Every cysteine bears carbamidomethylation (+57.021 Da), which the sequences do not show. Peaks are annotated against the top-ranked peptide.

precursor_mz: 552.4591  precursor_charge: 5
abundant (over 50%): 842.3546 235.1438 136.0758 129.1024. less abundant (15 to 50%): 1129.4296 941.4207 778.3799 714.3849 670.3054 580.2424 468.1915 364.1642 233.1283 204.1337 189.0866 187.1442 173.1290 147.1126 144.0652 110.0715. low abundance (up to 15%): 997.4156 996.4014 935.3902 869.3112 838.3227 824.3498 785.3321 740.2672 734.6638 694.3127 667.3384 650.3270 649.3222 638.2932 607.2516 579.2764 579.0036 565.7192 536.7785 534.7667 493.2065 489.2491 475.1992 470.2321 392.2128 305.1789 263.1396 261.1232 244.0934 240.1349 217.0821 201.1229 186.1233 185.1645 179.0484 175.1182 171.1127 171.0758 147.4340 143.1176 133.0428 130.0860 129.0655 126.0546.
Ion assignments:
y(1)	147.1126
y(2)	204.1337
y(3)	364.1642
y(4)	493.2065
y(5)	580.2424
y(6)	740.2672
y(7)	869.3112
y(9)	1129.4296
y(18)^3	734.6638
b(2)	217.0821
y(1)-18	129.1024
y(1)-17	130.0860
y(2)-18	186.1233
y(4)-18	475.1992
a(2)	189.0866
H immonium	110.0715
C(cam) immonium	133.0428
Y immonium	136.0758
Best hit: DTLVQHQRIHSGEKPYECSECGK, fairly high
Mods: only the fixed ones
Chemical formula: C114H180N36O40S2
Theoretical neutral mass: 2757.2599 Da
Precursor error: -0.3 ppm
Measured neutral mass: 2757.259 Da
Order not fixed by the main ion series: D1-T2, L3-Q5, H6-K14, P15-Y16

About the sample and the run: Sample conditions: run type: standard. The data were collected using HCD fragmentation. The sample consists of synthetic peptides.